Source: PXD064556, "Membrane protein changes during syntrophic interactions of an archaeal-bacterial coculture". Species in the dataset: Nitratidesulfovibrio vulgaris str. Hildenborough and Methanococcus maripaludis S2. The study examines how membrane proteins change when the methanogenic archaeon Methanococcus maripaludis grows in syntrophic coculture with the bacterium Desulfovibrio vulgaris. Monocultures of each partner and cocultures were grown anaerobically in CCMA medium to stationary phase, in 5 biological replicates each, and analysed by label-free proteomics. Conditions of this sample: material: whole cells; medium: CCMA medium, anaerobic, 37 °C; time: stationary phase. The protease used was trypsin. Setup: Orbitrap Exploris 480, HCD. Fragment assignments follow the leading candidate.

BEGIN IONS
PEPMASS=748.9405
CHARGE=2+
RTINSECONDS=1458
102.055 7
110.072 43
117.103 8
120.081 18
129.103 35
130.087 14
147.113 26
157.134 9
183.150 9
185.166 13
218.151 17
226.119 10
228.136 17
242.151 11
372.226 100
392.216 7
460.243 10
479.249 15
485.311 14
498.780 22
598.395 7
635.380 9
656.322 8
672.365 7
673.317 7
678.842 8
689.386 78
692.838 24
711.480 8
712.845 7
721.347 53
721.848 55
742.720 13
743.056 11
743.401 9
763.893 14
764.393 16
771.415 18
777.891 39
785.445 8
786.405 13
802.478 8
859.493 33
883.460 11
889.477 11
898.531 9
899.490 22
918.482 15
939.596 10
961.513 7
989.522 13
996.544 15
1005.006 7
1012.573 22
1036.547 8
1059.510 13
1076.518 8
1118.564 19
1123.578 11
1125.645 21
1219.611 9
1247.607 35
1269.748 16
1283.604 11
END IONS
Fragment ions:
129.103,y1-H2O
130.087,y1-NH3
147.113,y1
218.151,y2
226.119,internal PGA
228.136,b2
372.226,y4
485.311,y5
598.395,y6
635.380,y12^2+
673.317,b6
711.480,y7
786.405,b7
899.490,b8
939.596,y9
1012.573,b9
1269.748,y12
Call: VQSDKDIIIIPGAK (99%)
Molecular formula: C67H117N17O21
Calculated mass: 1495.8610 Da
Cleavages seen: 9 of 13
Protein match: Anhydromevalonate phosphate decarboxylase (MMP1288, Q6LXR1)
Precursor neutral mass: 1495.866 Da
Order not shown by the fragments: V1-Q2, S3-K5, P11-G12
Probable second peptide in the scan: SRTQLNAFAEEHGIPISSSAK [z=3] - y4 392.216, y5 479.249, y7 689.386, b7 771.415, y9 859.493, b8 918.482, b9 989.522, b10 1118.564, b11 1247.607